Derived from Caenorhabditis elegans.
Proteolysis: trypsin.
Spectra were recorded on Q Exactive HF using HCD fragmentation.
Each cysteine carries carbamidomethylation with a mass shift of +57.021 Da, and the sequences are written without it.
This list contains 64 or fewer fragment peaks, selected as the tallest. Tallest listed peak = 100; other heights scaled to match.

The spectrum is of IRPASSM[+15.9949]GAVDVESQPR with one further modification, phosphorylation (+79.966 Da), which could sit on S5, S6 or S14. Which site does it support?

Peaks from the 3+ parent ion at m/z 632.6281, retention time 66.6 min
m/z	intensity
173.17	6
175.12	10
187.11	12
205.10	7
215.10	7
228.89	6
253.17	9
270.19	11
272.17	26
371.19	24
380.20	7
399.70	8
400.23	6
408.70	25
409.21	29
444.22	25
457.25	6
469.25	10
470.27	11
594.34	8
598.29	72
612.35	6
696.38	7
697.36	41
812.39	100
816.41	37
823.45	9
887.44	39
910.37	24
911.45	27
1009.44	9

Supporting ion data: b9++ at 444.22, b8 at 816.41 and b9 at 887.44. Fit: S14, not S6. b9++ at 444.22, b8 at 816.41 and b9 at 887.44: consistent with S14, not with S5. Position of the modification: S14. Written out: IRPASSM[+15.9949]GAVDVES[+79.9663]QPR.

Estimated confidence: confident
Identified fragments:
812.39  y7-H3PO4
598.29  y5-H3PO4
697.36  y6-H3PO4
887.44  b9
816.41  b8
911.45  y8-H3PO4
272.17  y2
444.22  b9++
408.70  b8++
371.19  b7-H2O++
910.37  y7
187.11  int. VD-CO
270.19  b2
469.25  y4-H3PO4
175.12  y1
1009.44  y8
253.17  b2-NH3
823.45  b9-CH4SO
399.70  b8-H2O++
594.34  b6-H2O
380.20  b7++
215.10  int. VD
400.23  y3
612.35  b6